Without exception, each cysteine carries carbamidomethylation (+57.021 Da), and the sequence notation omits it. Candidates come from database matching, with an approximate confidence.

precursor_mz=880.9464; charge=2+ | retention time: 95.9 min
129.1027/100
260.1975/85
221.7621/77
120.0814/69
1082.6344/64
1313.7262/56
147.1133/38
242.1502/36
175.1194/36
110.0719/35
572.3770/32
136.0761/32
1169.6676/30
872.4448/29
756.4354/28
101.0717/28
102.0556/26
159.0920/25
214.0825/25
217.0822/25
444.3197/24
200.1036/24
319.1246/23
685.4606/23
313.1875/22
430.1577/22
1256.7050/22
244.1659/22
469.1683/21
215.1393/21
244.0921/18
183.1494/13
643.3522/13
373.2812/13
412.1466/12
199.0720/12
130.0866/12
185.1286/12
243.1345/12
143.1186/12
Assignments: 260.20 y2 +KL | 373.28 y3 +L | 444.32 y4 +A | 572.38 y5 +Q | 685.46 y6 +L | 1082.63 y9 +PNW | 1169.67 y10 +S | 1256.71 y11 +S | 1313.73 y12 +G | 319.12 b4 | 214.08 b3-H2O | 430.16 b5-H2O | 313.19 internal LQA | 101.07 imm Q | 102.06 imm E | 159.09 imm W
Rank 1: SSGSEGSSPNWLQALKL (0.99)
Mods: none
Elemental formula: C76H121N21O27
Calculated mass: 1759.8741 Da
Precursor mass error: +2.4 ppm
Bonds covered: 10 of 16
Protein match: 182 kDa tankyrase-1-binding protein (TNKS1BP1, Q9C0C2)
Location: 1708-1724
Organism: Homo sapiens

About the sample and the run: The sample material stems from Homo sapiens. Spectra were acquired by HCD fragmentation.